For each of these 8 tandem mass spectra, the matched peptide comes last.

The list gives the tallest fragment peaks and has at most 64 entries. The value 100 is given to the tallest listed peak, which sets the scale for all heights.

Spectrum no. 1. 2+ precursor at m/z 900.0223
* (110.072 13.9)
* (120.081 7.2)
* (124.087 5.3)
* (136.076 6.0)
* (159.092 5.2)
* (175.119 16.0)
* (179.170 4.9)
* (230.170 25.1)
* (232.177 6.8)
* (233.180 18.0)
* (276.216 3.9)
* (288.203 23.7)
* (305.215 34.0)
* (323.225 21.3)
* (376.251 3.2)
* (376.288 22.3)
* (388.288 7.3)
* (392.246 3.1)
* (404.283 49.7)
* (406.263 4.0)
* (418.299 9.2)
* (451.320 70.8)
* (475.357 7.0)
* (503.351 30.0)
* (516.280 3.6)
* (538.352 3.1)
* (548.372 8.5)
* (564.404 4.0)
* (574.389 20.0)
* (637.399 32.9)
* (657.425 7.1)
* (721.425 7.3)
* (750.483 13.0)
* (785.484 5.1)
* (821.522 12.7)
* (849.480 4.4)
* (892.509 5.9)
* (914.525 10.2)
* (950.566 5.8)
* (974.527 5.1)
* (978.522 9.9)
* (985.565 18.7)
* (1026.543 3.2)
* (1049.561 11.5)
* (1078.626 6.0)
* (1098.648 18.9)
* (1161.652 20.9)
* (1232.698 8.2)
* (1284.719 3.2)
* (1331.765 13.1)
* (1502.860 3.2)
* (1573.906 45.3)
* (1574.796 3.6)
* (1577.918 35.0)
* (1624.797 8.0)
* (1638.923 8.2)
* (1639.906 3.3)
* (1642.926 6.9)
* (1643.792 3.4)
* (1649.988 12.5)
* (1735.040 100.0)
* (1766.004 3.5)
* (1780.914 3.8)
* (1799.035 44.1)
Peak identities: y1 +K[TMTpro] = 451.320; y2 +W = 637.399; y3 +L = 750.483; y4 +A = 821.522; y5 +E = 950.566; y6 +Q = 1078.626; b1 +[TMTpro]-V = 404.283; b2 +V = 503.351; b3 +A = 574.389; b4 +M[Oxidation] = 721.425; b5 +Q = 849.480; b6 +E = 978.522; b7 +A = 1049.561; y7-CH4SO = 1161.652; y8-CH4SO = 1232.698; y9-CH4SO = 1331.765; b4-CH4SO = 657.425; b5-CH4SO = 785.484; b6-CH4SO = 914.525; b7-CH4SO = 985.565; b8-CH4SO = 1098.648; b9-CH4SO = 1284.719; a1 = 376.288; a2 = 475.357; precursor = 1799.035; W immonium = 159.092; intact tag = 305.215
Putative peptide: [TMTpro]-VVAM[Oxidation]QEALWK[TMTpro] (confidence 0.99)
Modifications: a TMTpro tag on the N-terminus, oxidation on M4 and a TMTpro tag on K10
Theoretical neutral mass: 1798.0308 Da
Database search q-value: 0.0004
Observed mass: 1798.030 Da
Order not shown by the fragments: none

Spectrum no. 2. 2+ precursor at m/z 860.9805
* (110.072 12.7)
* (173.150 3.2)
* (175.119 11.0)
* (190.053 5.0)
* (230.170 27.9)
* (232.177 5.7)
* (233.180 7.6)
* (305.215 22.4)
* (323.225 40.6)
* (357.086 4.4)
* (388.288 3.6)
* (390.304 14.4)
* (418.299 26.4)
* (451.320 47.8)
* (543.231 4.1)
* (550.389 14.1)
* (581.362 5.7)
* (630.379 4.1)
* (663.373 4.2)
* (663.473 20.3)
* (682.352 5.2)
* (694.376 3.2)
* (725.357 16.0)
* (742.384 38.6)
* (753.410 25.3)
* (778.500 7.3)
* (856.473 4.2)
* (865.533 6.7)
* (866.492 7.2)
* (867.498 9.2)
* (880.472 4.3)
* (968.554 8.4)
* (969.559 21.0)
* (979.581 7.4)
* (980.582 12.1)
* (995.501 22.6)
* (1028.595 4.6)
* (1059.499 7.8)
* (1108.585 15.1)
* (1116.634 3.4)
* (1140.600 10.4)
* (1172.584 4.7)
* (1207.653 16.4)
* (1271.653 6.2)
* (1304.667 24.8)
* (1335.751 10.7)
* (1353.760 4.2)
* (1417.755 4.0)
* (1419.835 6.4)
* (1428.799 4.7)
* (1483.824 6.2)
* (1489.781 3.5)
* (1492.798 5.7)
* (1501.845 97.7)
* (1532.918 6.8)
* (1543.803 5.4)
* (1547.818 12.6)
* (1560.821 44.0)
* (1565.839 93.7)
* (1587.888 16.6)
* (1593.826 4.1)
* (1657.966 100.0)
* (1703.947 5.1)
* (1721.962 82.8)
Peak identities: y1 +R = 175.119; y7 = 742.384; y9 +II = 968.554; y11 +GD = 1140.600; b1 +[TMTpro]-I = 418.299; b2 +Y = 581.362; b4 +GD = 753.410; b5 +I = 866.492; b6 +I = 979.581; y7-NH3 = 725.357; a1 = 390.304; intact tag = 305.215
Putative peptide: [TMTpro]-IYGDIIPPSATNR (confidence 0.99)
Modifications: a TMTpro tag on the N-terminus
Theoretical neutral mass: 1719.9480 Da
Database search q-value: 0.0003
Observed mass: 1719.946 Da
Order not shown by the fragments: G3-D4, P7-N12

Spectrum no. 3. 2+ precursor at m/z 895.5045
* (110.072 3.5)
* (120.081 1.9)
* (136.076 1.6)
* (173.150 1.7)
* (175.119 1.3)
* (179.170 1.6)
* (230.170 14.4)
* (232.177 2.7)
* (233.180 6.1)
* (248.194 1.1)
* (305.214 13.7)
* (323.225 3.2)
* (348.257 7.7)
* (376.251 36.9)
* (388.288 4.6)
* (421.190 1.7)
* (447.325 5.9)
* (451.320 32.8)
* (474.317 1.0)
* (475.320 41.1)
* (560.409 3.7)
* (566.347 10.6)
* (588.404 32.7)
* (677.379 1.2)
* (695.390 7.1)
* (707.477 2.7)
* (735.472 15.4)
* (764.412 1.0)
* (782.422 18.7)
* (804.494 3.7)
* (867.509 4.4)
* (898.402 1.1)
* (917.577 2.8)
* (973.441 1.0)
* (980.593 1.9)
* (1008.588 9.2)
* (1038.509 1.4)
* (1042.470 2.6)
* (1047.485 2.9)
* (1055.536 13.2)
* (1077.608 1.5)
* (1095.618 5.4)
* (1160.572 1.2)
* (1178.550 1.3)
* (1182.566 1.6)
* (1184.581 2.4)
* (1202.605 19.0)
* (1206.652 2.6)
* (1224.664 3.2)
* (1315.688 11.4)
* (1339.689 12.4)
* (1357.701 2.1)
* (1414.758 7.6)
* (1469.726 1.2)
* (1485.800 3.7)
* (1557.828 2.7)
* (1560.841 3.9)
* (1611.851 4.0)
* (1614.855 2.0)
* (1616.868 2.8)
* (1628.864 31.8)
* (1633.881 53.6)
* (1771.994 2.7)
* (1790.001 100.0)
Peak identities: y1 +K[TMTpro] = 451.320; y2 +D = 566.347; y3 +E = 695.390; y4 +S = 782.422; y6 +C[Carbamidomethyl]L = 1055.536; y7 +F = 1202.605; y8 +I = 1315.688; y9 +V = 1414.758; b1 +[TMTpro]-A = 376.251; b2 +V = 475.320; b3 +I = 588.404; b4 +F = 735.472; b6 +C[Carbamidomethyl]L = 1008.588; b7 +S = 1095.618; b8 +E = 1224.664; b9 +D = 1339.689; y3-H2O = 677.379; y4-H2O = 764.412; y6-NH3 = 1038.509; b7-H2O = 1077.608; b8-H2O = 1206.652; a1 = 348.257; a2 = 447.325; a3 = 560.409; a4 = 707.477; a6 = 980.593; precursor = 1790.001; internal-IFC[Carbamidomethyl] = 421.190; F immonium = 120.081; intact tag = 305.214
Putative peptide: [TMTpro]-AVIFC[Carbamidomethyl]LSEDK[TMTpro] (confidence 0.99)
Modifications: a TMTpro tag on the N-terminus, carbamidomethylation on C5 and a TMTpro tag on K10
Theoretical neutral mass: 1788.9941 Da
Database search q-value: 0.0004
Observed mass: 1788.994 Da
Order not shown by the fragments: C5-L6

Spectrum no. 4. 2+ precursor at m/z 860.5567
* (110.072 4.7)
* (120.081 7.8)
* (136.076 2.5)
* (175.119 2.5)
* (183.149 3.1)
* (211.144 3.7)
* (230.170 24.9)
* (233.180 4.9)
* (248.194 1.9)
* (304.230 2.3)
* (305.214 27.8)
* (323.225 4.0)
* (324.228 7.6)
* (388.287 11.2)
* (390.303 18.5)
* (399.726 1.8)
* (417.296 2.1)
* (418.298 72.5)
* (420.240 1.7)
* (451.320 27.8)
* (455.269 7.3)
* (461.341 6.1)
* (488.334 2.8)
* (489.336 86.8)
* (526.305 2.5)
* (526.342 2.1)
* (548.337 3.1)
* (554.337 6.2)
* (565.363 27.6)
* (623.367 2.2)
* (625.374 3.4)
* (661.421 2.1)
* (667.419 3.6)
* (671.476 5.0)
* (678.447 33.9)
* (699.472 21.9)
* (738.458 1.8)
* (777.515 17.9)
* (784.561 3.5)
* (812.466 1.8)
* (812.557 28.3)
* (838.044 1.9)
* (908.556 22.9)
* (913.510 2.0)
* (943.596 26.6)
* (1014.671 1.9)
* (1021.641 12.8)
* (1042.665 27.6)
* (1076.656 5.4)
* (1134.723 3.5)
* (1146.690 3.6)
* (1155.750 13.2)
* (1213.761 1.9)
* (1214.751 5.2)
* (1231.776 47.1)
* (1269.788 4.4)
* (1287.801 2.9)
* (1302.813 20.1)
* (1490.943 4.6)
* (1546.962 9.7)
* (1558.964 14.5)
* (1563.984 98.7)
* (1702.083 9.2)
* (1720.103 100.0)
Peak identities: y1 +K[TMTpro] = 451.320; y2 +N = 565.363; y3 +L = 678.447; y4 +V = 777.515; y5 +M = 908.556; y6 +L = 1021.641; y7 +L = 1134.723; y8 +P = 1231.776; y9 +A = 1302.813; b1 +[TMTpro]-L = 418.298; b2 +A = 489.336; b4 +PL = 699.472; b5 +L = 812.557; b6 +M = 943.596; b7 +V = 1042.665; b8 +L = 1155.750; b9 +N = 1269.788; y2-NH3 = 548.337; y3-NH3 = 661.421; y8-NH3 = 1214.751; a1 = 390.303; a2 = 461.341; a4 = 671.476; a5 = 784.561; a7 = 1014.671; precursor = 1720.103; internal-PL-CO = 183.149; internal-PL = 211.144; internal-PLL = 324.228; internal-PLLM = 455.269; internal-PLLMV = 554.337; internal-PLLMVL = 667.419; intact tag = 305.214
Putative peptide: [TMTpro]-LAPLLMVLNK[TMTpro] (confidence 0.99)
Modifications: a TMTpro tag on the N-terminus and a TMTpro tag on K10
Theoretical neutral mass: 1719.0978 Da
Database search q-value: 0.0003
Observed mass: 1719.099 Da
Order not shown by the fragments: none

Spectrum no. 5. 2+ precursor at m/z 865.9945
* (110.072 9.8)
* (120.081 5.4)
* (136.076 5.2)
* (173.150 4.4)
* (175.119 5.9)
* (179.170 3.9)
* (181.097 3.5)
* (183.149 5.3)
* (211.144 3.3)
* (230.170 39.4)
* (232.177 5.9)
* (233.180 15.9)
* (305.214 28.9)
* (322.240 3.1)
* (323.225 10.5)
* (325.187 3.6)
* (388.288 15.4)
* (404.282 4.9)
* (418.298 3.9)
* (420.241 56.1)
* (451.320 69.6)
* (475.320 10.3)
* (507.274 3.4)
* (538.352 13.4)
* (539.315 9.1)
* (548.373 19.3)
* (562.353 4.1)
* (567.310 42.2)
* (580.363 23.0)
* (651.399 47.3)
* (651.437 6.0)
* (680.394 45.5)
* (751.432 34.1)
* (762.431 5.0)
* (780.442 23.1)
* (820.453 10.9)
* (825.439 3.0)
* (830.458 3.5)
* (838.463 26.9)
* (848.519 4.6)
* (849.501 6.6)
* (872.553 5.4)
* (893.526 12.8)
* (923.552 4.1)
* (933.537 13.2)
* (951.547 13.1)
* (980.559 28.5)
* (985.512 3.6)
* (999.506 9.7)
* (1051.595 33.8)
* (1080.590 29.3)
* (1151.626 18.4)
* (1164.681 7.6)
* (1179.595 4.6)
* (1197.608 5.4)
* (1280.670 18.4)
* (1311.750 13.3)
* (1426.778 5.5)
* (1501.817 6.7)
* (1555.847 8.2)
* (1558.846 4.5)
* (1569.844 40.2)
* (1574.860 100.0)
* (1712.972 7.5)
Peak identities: y1 +K[TMTpro] = 451.320; y2 +E = 580.363; y3 +A = 651.399; y4 +E = 780.442; y5 +L = 893.526; y6 +S = 980.559; y7 +A = 1051.595; y8 +I = 1164.681; y9 +F = 1311.750; b1 +[TMTpro]-D = 420.241; b2 +F = 567.310; b3 +I = 680.394; b4 +A = 751.432; b5 +S = 838.463; b6 +L = 951.547; b7 +E = 1080.590; b8 +A = 1151.626; b9 +E = 1280.670; y2-H2O = 562.353; y4-H2O = 762.431; b5-H2O = 820.453; b6-H2O = 933.537; a2 = 539.315; a6 = 923.552; F immonium = 120.081; intact tag = 305.214
Putative peptide: [TMTpro]-DFIASLEAEK[TMTpro] (confidence 0.99)
Modifications: a TMTpro tag on the N-terminus and a TMTpro tag on K10
Theoretical neutral mass: 1729.9747 Da
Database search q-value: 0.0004
Observed mass: 1729.974 Da
Order not shown by the fragments: none

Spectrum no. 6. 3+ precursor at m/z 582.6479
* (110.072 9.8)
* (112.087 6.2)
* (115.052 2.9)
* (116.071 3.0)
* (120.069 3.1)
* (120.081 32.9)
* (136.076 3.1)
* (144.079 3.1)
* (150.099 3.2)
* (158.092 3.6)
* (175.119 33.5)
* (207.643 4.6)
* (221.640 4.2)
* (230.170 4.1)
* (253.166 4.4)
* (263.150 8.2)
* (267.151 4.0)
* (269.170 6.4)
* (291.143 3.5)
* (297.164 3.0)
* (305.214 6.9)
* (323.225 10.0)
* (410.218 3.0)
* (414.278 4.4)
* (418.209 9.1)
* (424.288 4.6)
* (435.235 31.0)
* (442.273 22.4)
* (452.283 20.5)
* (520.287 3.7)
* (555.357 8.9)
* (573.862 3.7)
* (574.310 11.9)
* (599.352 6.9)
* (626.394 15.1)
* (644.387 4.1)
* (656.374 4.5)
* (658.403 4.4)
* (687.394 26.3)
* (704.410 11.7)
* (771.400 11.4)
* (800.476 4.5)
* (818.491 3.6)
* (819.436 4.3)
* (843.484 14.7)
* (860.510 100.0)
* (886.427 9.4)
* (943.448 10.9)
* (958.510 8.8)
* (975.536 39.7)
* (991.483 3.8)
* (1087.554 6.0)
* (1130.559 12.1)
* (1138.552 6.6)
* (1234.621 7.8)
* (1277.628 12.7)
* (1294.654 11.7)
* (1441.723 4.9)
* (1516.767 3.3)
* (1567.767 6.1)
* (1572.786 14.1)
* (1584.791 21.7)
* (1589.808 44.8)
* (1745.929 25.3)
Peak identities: y1 +R = 175.119; y3 +PY = 435.235; y7 = 860.510; y8 +D = 975.536; y11 +FGD = 1294.654; b1 +[TMTpro]-F = 452.283; b2 +F = 599.352; b3 +G = 656.374; b4 +D = 771.400; b5 +D = 886.427; b6 +G = 943.448; y1-NH3 = 158.092; y3-NH3 = 418.209; y4-NH3 = 574.310; y5-NH3 = 687.394; y7-NH3 = 843.484; y8-NH3 = 958.510; y10-NH3 = 1130.559; y11-NH3 = 1277.628; a1 = 424.288; precursor = 1745.929; R-NH3 immonium = 112.087; F immonium = 120.081; Y immonium = 136.076; intact tag = 305.214
Putative peptide: [TMTpro]-FFGDDGVIRPYR (confidence 0.99)
Modifications: a TMTpro tag on the N-terminus
Theoretical neutral mass: 1744.9221 Da
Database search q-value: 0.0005
Observed mass: 1744.922 Da
Order not shown by the fragments: V7-R9, P10-Y11

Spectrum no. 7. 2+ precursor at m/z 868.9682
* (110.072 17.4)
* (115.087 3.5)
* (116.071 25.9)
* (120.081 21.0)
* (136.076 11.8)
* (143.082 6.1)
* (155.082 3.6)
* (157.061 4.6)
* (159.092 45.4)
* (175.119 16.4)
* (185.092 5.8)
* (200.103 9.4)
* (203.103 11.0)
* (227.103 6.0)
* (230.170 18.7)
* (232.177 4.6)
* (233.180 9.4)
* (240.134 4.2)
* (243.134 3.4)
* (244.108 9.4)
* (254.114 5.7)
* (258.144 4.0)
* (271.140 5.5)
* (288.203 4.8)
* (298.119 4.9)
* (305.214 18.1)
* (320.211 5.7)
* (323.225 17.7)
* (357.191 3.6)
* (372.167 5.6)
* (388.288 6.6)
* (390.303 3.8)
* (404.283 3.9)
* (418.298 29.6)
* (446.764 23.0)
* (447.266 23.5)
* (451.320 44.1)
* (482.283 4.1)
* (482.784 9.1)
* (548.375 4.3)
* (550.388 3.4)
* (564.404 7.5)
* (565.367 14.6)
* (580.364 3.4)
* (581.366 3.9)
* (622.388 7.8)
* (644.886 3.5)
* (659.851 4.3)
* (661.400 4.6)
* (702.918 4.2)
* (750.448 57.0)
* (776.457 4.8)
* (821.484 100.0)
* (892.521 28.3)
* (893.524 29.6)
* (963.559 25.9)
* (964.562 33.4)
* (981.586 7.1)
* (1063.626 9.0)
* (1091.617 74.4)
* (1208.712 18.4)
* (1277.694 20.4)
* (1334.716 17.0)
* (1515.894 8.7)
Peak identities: y1 +P = 116.071; y2 +S = 203.103; b1 +[TMTpro]-L = 418.298; b2 +F = 565.367; b3 +G = 622.388; b4 +Q = 750.448; b5 +A = 821.484; b6 +A = 892.521; b7 +A = 963.559; b8 +Q = 1091.617; b9 +W = 1277.694; b10 +G = 1334.716; y2-H2O = 185.092; a1 = 390.303; a8 = 1063.626; internal-AA-CO = 115.087; internal-AA = 143.082; internal-QA = 200.103; internal-GLS-H2O = 240.134; internal-WG = 244.108; internal-GLS = 258.144; internal-QAA = 271.140; internal-WGL = 357.191; internal-QWG = 372.167; F immonium = 120.081; W immonium = 159.092; intact tag = 305.214; b6 iso1 = 893.524
Putative peptide: [TMTpro]-LFGQAAAQWGLSSP (confidence 0.99)
Modifications: a TMTpro tag on the N-terminus
Theoretical neutral mass: 1735.9218 Da
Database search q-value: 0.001
Observed mass: 1735.922 Da
Order not shown by the fragments: L11-S12

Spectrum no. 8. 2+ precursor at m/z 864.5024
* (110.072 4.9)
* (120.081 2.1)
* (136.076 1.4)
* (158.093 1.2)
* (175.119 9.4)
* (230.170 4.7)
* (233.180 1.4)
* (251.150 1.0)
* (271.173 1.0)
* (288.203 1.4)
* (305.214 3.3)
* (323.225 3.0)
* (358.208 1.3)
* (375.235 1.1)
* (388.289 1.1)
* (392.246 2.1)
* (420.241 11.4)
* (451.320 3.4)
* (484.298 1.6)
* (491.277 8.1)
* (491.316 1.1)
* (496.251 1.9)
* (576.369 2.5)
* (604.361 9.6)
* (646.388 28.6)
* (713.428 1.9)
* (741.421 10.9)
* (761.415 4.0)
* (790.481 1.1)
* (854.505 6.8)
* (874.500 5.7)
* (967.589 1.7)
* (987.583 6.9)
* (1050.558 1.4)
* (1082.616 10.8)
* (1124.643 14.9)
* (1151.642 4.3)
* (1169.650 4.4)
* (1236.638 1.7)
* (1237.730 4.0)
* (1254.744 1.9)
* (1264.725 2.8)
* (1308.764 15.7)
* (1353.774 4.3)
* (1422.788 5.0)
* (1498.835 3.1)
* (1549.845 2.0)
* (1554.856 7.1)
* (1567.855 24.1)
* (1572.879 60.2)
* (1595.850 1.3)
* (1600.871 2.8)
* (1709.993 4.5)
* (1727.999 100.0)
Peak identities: y1 +R = 175.119; y2 +I = 288.203; y3 +S = 375.235; y6 +SIA = 646.388; y7 +D = 761.415; y8 +I = 874.500; y9 +L = 987.583; y10 +H = 1124.643; y11 +I = 1237.730; y12 +A = 1308.764; b1 +[TMTpro]-D = 420.241; b2 +A = 491.277; b3 +I = 604.361; b4 +H = 741.421; b5 +L = 854.505; b6 +I = 967.589; b6²⁺ = 484.298; b7 +D = 1082.616; b8 +S = 1169.650; b10 +IA = 1353.774; y1-NH3 = 158.093; y2-NH3 = 271.173; y3-NH3 = 358.208; b8-H2O = 1151.642; b9-H2O = 1264.725; b11-H2O = 1422.788; a1 = 392.246; a3 = 576.369; a4 = 713.428; precursor = 1727.999; internal-IH = 251.150; H immonium = 110.072; intact tag = 305.214
Putative peptide: [TMTpro]-DAIHLIDSIASIR (confidence 0.99)
Modifications: a TMTpro tag on the N-terminus
Theoretical neutral mass: 1726.9902 Da
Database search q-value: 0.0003
Observed mass: 1726.990 Da
Order not shown by the fragments: I9-A10

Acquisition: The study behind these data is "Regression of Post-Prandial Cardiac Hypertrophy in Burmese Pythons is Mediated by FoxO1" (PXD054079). Organism: Python bivittatus. Digested with trypsin. Instrument | Q Exactive HF-X. The software merged each recognised isotope cluster into one peak at charge 1.